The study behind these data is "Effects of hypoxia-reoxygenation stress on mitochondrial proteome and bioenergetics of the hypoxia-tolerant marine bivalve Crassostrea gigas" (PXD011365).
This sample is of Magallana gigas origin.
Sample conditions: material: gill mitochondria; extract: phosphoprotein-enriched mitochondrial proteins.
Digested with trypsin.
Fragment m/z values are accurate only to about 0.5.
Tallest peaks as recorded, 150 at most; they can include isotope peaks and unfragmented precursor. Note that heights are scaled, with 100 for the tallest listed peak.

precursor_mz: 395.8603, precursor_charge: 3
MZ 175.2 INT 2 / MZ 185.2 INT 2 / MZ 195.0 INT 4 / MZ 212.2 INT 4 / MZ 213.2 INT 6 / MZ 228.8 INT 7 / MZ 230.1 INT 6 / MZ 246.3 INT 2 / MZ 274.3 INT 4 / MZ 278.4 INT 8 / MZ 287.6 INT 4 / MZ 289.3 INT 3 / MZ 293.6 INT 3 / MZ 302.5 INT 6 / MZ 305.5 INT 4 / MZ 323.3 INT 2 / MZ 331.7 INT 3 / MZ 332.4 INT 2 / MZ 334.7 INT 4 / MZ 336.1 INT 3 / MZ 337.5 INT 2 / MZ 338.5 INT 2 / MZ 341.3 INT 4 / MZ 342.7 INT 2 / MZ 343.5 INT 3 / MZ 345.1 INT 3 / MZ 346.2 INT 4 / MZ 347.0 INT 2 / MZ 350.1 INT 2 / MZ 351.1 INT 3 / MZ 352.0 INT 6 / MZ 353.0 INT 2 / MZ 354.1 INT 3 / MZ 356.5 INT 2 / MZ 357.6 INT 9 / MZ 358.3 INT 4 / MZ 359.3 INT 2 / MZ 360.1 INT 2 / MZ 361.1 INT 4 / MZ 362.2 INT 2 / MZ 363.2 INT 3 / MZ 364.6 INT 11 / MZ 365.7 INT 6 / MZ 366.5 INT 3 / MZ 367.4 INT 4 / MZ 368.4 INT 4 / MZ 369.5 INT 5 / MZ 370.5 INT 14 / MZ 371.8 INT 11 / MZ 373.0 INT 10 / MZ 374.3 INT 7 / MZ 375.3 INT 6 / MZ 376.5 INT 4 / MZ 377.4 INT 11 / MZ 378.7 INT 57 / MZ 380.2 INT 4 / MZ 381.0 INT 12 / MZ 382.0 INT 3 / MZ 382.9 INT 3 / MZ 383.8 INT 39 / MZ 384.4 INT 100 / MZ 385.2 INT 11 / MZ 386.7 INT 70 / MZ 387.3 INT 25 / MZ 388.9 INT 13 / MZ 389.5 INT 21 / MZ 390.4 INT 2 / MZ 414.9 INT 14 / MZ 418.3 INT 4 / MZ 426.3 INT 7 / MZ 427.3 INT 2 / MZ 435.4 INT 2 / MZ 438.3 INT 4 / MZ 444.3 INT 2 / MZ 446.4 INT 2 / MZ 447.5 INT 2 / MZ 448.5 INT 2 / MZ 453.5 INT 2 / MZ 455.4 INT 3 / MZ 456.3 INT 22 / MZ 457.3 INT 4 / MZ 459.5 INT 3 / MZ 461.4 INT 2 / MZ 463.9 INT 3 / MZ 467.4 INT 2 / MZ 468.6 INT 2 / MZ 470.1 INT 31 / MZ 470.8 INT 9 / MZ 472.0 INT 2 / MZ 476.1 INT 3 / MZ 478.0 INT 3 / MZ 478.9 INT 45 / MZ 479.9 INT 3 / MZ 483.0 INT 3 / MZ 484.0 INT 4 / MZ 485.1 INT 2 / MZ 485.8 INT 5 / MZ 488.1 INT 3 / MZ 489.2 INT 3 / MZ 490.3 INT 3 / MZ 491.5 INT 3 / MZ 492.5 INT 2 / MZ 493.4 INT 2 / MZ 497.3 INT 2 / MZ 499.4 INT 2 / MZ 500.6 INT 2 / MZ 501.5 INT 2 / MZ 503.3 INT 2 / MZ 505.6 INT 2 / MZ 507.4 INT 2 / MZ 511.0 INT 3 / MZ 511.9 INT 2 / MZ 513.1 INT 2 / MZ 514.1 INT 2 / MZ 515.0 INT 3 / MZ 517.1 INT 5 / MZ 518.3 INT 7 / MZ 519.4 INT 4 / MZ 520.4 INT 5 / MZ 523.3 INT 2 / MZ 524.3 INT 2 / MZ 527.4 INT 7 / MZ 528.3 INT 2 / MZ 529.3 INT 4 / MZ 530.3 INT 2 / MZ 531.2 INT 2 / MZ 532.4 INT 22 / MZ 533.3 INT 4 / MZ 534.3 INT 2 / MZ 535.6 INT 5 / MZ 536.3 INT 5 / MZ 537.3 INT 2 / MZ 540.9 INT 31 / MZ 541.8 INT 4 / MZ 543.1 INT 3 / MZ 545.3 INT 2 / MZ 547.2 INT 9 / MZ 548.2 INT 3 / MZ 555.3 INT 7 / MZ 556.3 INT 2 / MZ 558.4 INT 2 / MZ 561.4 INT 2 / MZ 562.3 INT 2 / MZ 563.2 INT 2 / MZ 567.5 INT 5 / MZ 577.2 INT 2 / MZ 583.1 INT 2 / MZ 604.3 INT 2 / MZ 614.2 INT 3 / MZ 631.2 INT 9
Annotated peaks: y4 at 456.3, y5++ at 278.4, y7++ at 414.9, y8++ at 478.9, b5 at 631.2, y4 iso1 at 457.3
Assignment: DNQC(cam)IVATHK
Confidence: 99%
Also possible: none
Modified residues: carbamidomethylation on C4; Theoretical neutral mass: 1184.5608 Da; Mass error: -1.5 ppm; Share of listed intensity explained: 10%; Bond coverage: 4 of 9